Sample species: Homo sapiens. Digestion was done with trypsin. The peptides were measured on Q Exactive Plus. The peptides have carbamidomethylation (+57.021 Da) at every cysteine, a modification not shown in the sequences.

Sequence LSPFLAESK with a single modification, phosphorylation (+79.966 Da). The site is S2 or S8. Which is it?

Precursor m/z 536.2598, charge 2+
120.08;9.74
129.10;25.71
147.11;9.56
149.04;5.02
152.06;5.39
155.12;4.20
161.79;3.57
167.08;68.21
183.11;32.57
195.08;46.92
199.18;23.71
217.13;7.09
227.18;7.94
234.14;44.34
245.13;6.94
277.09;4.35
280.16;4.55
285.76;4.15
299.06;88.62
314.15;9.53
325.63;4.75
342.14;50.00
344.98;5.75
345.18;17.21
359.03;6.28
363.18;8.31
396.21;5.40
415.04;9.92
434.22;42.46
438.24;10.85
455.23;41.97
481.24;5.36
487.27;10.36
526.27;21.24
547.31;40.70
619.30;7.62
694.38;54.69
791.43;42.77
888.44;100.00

The ion evidence from y2 at 234.14, y6 at 694.38 and y7 at 791.43 matches a modified S2 and not a modification on S8. The modified site is S2, giving LS(+79.97)PFLAESK.

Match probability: 99%
Matched peaks: {"147.11": "y1", "234.14": "y2", "363.18": "y3", "434.22": "y4", "547.31": "y5", "694.38": "y6", "791.43": "y7", "396.21": "y7++", "129.10": "y1-H2O", "345.18": "y3-H2O", "183.11": "b2-H3PO4", "280.16": "b3-H3PO4", "487.27": "p-H3PO4++", "120.08": "Imm-F"}